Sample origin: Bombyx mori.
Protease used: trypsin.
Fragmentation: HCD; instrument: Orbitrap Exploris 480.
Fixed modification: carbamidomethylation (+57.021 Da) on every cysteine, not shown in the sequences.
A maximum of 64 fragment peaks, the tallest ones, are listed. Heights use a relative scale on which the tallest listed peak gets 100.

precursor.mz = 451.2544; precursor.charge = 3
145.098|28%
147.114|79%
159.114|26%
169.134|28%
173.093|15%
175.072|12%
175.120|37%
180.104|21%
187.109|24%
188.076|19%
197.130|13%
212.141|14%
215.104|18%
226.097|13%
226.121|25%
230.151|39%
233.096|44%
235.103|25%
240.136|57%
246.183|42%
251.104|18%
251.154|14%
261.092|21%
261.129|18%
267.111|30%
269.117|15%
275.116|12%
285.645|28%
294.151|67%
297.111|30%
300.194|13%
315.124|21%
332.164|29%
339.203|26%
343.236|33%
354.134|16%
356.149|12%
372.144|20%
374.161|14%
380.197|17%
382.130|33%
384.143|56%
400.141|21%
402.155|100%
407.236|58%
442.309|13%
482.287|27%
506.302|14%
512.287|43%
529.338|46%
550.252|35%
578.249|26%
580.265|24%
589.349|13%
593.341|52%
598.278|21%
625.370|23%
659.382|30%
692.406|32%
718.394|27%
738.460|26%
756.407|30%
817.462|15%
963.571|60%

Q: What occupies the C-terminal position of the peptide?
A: K, lysine.

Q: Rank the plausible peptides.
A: {"MEKPQLLHEVK": "very strong, 99%"}

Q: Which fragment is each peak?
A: y1 147.11 | a2 233.10 | y2 246.18 | b2 261.09 | y8^2 482.29 | y4 512.29 | y5 625.37 | y6 738.46 | y8 963.57

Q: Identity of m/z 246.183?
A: The signal at m/z 246.183 is annotated y2: the last 2 residues (VK), charge 1+.